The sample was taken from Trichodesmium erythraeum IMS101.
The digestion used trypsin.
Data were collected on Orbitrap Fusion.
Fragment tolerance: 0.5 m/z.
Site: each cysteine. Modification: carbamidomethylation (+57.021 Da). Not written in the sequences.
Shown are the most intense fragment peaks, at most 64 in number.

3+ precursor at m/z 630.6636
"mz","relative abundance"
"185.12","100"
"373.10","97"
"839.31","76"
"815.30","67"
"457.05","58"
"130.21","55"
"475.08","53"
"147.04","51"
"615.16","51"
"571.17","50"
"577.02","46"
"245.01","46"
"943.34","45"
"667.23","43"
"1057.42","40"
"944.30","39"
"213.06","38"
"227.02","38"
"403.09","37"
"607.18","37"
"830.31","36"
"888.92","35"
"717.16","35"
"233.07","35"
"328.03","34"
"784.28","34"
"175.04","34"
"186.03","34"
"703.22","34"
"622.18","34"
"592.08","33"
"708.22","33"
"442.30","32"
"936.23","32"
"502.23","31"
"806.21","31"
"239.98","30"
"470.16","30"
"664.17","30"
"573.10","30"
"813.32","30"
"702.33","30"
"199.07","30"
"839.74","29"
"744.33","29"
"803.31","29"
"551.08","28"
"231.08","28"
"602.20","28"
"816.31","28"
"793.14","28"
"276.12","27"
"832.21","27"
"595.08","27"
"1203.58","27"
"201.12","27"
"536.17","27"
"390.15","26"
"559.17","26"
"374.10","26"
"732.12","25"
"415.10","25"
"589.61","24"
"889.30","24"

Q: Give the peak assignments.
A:
ion	m/z
y1+ +K	147.04
y2+ +E	276.12
y3+ +P	373.10
y4+ +E	502.23
y5+ +I	615.16
y6+ +E	744.33
y7+ +A	815.30
y8+ +K	943.34
y10+ +FI	1203.58
y10++	602.20
y11++ +E	667.23
y12++ +T	717.16
y14++ +DE	839.31
y15++ +V	888.92
b2+ +IV	213.06
b3+ +D	328.03
b4+ +E	457.05
a2+	185.12
y3+ isotope	374.10
y7+ isotope	816.31

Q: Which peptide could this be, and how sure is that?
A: IVDETEFIKAEIEPEK
ID confidence: 99%

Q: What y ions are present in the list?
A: y1, y2, y3, y4, y5, y6, y7, y8, y10, y11, y12, y14 and y15.

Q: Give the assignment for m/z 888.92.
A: Assignment for m/z 888.92: y15++, i.e. the last 15 residues (VDETEFIKAEIEPEK), charge 2+.

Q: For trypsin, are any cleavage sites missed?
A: 1, namely after K9.

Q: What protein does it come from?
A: Flavin-dependent dehydrogenase (Tery_1762, Q114Q2), residues 290 to 305.